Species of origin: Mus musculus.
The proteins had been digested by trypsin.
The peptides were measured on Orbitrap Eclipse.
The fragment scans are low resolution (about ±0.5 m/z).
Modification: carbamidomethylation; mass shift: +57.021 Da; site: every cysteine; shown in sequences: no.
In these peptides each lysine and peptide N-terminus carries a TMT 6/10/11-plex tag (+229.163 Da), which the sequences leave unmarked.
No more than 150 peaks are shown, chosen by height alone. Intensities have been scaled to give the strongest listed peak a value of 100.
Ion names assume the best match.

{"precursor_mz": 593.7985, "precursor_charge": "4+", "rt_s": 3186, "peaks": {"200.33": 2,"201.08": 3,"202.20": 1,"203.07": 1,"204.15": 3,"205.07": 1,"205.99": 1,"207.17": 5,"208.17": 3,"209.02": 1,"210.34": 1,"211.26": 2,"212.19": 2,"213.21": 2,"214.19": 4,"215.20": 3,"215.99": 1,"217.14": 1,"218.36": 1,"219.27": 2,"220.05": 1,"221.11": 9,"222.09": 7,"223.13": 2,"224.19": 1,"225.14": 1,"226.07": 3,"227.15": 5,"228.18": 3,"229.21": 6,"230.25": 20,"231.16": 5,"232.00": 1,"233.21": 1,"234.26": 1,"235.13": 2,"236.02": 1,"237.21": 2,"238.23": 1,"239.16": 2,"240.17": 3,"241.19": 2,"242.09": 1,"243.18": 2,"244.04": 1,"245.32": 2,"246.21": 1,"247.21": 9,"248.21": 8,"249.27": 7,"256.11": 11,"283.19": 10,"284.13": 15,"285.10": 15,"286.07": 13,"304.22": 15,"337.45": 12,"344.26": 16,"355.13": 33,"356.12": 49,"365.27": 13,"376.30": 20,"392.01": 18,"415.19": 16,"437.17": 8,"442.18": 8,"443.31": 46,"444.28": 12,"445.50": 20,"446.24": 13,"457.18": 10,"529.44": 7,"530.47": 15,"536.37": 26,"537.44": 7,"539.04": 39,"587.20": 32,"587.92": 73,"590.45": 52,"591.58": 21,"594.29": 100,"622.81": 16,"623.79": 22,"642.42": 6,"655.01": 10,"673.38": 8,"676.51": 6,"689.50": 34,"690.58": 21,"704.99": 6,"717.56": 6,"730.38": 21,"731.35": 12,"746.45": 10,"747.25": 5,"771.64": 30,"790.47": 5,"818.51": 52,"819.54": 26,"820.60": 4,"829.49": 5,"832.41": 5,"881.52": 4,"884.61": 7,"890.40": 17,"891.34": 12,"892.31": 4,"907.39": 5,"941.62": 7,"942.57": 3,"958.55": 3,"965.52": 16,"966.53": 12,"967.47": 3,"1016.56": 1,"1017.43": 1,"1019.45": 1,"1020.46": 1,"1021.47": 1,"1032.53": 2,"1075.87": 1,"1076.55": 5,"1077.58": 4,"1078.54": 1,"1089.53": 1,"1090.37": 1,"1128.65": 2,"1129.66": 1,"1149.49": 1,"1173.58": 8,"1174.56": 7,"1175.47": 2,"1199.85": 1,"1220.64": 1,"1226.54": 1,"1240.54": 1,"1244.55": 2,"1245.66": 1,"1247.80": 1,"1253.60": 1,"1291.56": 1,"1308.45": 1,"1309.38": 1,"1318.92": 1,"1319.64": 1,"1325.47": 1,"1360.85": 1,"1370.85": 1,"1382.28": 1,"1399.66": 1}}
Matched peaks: 376.30 y(1) | 536.37 y(2) | 673.38 y(3) | 337.45 y(3)^2 | 730.38 y(4) | 890.40 y(5) | 1076.55 y(6) | 539.04 y(6)^2 | 1173.58 y(7) | 587.20 y(7)^2 | 392.01 y(7)^3 | 1244.55 y(8) | 622.81 y(8)^2 | 344.26 b(1) | 443.31 b(2) | 590.45 b(3) | 689.50 b(4) | 818.51 b(5) | 1128.65 b(7) | 790.47 a(5) | 965.52 b(6) or y(13)^2 | 444.28 b(2)+i | 537.44 y(2)+i | 591.58 b(3)+i | 731.35 y(4)+i | 819.54 b(5)+i | 891.34 y(5)+i | 1077.58 y(6)+i | 1129.66 b(7)+i | 1174.56 y(7)+i | 1245.66 y(8)+i
Possible sequences:
#1 NVFVEFYAPWCGHCK: confident
PTMs: only the fixed ones; Chemical formula: C105[13C]8H160N24[15N]2O26S2; Theoretical neutral mass: 2371.1648 Da; Precursor error: +0.1 ppm; Intensity explained: 41%; Bond coverage: 13 of 14; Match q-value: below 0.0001; Protein's organism: Mus musculus; Neutral mass: 2371.165 Da